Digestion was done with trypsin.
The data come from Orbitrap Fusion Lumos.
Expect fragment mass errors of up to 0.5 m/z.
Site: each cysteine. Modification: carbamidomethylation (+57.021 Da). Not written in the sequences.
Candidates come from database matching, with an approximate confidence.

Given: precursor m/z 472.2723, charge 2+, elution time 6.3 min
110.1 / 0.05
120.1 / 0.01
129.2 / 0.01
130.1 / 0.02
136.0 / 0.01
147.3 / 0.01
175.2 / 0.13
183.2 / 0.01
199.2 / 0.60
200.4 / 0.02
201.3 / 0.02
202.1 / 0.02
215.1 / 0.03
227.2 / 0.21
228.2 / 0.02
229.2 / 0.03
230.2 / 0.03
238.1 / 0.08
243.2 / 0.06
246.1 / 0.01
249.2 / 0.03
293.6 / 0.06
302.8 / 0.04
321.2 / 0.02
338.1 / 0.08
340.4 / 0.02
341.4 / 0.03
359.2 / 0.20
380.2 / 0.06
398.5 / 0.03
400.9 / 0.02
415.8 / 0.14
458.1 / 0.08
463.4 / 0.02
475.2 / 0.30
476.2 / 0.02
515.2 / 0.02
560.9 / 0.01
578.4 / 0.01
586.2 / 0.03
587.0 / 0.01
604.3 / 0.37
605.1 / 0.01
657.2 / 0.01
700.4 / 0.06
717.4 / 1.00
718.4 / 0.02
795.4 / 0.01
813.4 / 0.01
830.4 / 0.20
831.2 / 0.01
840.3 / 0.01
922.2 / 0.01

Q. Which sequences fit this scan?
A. LLLEHYR
Posterior probability: 99%

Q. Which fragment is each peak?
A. 110.1 = imm H, 175.2 = y1, 199.2 = a2, 227.2 = b2, 293.6 = y4-H2O++, 302.8 = y4++, 338.1 = y2, 359.2 = y5++, 415.8 = y6++, 458.1 = y3-NH3, 475.2 = y3, 476.2 = y3 isotope, 586.2 = y4-H2O, 604.3 = y4, 605.1 = y4 isotope, 700.4 = y5-NH3, 717.4 = y5, 718.4 = y5 isotope, 830.4 = y6, 831.2 = y6 isotope

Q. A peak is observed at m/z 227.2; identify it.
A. m/z 227.2 is b2: the first 2 residues (LL), charge 1+.

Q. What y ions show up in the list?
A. y1, y2, y3, y4, y5 and y6.

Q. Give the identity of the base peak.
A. m/z 717.4: y5, the last 5 residues (LEHYR), charge 1+.